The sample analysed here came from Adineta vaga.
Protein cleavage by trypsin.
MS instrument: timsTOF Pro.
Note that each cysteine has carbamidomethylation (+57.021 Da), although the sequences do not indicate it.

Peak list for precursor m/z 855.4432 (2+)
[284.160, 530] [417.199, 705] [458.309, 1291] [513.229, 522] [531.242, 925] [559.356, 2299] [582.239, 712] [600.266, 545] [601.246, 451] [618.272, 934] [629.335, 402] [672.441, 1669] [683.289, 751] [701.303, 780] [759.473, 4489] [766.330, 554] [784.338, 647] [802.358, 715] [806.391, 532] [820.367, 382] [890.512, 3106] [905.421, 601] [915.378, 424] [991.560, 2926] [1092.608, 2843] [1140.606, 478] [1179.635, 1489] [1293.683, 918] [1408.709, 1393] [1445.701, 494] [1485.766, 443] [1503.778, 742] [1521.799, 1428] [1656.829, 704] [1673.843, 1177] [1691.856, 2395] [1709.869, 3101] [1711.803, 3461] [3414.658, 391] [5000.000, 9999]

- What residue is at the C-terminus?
  Arginine, symbol R.

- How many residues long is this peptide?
  Its length is 16 residues.

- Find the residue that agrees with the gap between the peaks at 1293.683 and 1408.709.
  They sit 115.026 apart, and that matches aspartate (D) (residue mass 115.027).

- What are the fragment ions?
  y4 458.309
y5 +T 559.356
y6 +L 672.441
y7 +S 759.473
y8 +M 890.512
y9 +T 991.560
y10 +T 1092.608
y11 +S 1179.635
y12 +N 1293.683
y13 +D 1408.709
y14 +I 1521.799
b4 417.199
b5 +N 531.242
b6 +S 618.272
b8 +TT 820.367
y14-H2O 1503.778
b3-H2O 284.160
b5-H2O 513.229
b6-H2O 600.266
b6-NH3 601.246
b7-H2O 701.303
b8-H2O 802.358
p 1709.869

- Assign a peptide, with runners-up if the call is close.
  STIDNSTTMSLTGLIR, confident

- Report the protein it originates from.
  Roadblock/LAMTOR2 domain-containing protein (EDS130_LOCUS5728, A0A813TUR0, Adineta ricciae), residues 41 to 56; number of other genes with the same peptide: 3.

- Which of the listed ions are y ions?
  y4, y5, y6, y7, y8, y9, y10, y11, y12, y13 and y14.

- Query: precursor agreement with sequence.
  The calculated m/z is 855.4406, so the error is +3.1 ppm.